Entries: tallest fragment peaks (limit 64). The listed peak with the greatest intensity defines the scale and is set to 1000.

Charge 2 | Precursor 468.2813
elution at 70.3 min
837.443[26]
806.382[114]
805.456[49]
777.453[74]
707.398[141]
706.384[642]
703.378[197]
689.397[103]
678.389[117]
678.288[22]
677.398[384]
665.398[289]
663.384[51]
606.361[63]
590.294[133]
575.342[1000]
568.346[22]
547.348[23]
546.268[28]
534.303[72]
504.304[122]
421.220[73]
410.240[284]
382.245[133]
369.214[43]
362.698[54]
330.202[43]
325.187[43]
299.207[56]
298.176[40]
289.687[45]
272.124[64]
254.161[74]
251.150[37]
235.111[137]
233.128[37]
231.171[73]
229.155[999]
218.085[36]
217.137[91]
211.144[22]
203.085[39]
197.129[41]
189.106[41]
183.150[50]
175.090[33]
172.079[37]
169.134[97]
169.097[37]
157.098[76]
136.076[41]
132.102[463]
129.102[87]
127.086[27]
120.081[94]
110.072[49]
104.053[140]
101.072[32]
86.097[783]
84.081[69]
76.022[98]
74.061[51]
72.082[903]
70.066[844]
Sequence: APLQPVTPL (99%)
Modified residues: none; Monoisotopic mass: 934.5488 Da; Share of listed intensity explained: 48%; Bonds covered: 5 of 8
Ions assigned:
immonium P: 70.066
immonium V: 72.082
immonium T: 74.061
immonium L/I: 86.097
immonium Q: 101.072
y1: 132.102
b2: 169.097
int. PV-CO: 169.134
int. PV: 197.129
y2-H2O: 211.144
y2: 229.155
int. PVT: 298.176
int. QPV: 325.187
y3: 330.202
b4: 410.240
b6: 606.361
b7-H2O: 689.397
Likely also present: VGDPSVHLL/2 at m/z 468.76, with b2 157.098, b3 272.124, y3 382.245, y5 568.346, y6 665.398, y8 837.443

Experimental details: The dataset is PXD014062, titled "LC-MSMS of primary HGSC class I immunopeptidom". The sample was obtained from Homo sapiens. Recorded for this sample: material: ovarian tumor tissue; clinical group: high-grade serous ovarian carcinoma; extract: MHC class I immunoprecipitated peptides (W6/32). There was no protease digestion in this experiment. The data come from Q Exactive HF.